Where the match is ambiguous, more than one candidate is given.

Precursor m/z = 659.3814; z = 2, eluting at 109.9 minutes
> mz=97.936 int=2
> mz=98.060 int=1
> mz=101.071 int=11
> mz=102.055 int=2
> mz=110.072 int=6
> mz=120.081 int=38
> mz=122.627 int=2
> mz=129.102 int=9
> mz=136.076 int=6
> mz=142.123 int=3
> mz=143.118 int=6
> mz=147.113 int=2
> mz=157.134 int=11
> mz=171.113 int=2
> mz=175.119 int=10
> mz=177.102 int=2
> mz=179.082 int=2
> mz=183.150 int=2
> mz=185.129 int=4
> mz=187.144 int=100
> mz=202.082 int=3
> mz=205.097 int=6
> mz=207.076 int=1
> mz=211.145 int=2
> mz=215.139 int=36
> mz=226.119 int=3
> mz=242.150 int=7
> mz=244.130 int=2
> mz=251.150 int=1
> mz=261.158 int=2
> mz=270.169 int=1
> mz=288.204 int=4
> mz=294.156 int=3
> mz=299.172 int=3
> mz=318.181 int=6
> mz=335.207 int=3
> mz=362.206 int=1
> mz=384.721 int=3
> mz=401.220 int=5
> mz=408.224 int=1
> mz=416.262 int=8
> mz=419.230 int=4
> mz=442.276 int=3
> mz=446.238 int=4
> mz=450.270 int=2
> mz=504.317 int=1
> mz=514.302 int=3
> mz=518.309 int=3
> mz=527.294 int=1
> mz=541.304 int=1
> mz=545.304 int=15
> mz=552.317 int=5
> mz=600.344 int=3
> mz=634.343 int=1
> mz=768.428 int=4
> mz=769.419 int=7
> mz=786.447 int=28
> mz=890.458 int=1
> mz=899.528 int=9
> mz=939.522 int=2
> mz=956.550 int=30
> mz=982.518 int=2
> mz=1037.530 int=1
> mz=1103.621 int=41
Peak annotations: 175.12 = y1 +R, 288.20 = y2 +L, 416.26 = y3 +Q, 545.30 = y4 +E, 786.45 = y6 +QL, 899.53 = y7 +L, 450.27 = y7 2+, 956.55 = y8 +G, 1103.62 = y9 +F, 552.32 = y9 2+, 215.14 = b2 +TI, 362.21 = b3 +F, 419.23 = b4 +G, 527.29 = y4-H2O, 769.42 = y6-NH3, 384.72 = y6-H2O 2+, 939.52 = y8-NH3, 600.34 = y10-NH3 2+, 401.22 = b4-H2O, 514.30 = b5-H2O, 187.14 = a2, 143.12 = int GL-CO, 171.11 = int GL, 177.10 = int FG-CO, 205.10 = int FG, 242.15 = int LQ, 261.16 = int IF, 299.17 = int GLQ, 318.18 = int IFG, 446.24 = int FGLQ, 101.07 = immonium Q, 102.06 = immonium E, 120.08 = immonium F
Leading candidate: TIFGLQLEQLR
Confidence: 99%
Lower-ranked matches: none close
Monoisotopic mass: 1316.7452 Da
Error: +2.3 ppm
Share of listed intensity explained: 82%
From protein: Bifunctional purine biosynthesis protein ATIC (NEMVEDRAFT_v1g170139, A7SFU6)
Organism: Nematostella vectensis
Order not fixed by the main ion series: T1-I2, Q6-L7

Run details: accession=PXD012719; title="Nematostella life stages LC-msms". The specimen is from Nematostella vectensis. The proteins underwent trypsin digestion. The measurements used Q Exactive as the mass spectrometer and HCD for fragmentation.